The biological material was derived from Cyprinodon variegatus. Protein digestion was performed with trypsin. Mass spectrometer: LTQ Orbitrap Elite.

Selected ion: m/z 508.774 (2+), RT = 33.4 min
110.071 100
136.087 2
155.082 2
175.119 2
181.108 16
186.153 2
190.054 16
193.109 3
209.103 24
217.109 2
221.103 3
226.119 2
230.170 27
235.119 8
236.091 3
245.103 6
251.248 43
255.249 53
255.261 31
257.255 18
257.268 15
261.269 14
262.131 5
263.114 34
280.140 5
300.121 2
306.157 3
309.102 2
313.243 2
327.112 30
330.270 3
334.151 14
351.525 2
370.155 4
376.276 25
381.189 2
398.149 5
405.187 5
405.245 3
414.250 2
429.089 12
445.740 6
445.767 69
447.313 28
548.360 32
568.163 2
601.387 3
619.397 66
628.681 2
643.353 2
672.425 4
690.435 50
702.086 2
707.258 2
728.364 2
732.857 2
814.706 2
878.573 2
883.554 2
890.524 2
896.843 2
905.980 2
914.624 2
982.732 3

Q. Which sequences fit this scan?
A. (ac)-M(ox)HAATAK(tmt)
How sure: 99%

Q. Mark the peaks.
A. imm(H) 110.071, int(HA-CO) 181.108, b1 190.054, int(HA) 209.103, cleaved tag 230.170, b2-CH4SO 263.114, int(HAA) 280.140, b2-H2O 309.102, b2 327.112, b3-CH4SO 334.151, a3 370.155, y1 376.276, int(HAAT) 381.189, b3 398.149, b4-CH4SO 405.187, y6-H2O++ 405.245, y6++ 414.250, y2 447.313, y3 548.360, y4-H2O 601.387, y4 619.397, y5-H2O 672.425, y5 690.435

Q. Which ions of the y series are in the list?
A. y1, y2, y3, y4, y5 and y6.

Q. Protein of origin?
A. Prostaglandin E synthase 3 (A0A3Q2DRN8), residues 1 to 7.

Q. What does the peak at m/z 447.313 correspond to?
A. The peak at m/z 447.313 belongs to y2, i.e. the last 2 residues (AK), charge 1+.

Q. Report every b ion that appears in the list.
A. b1, b2 and b3.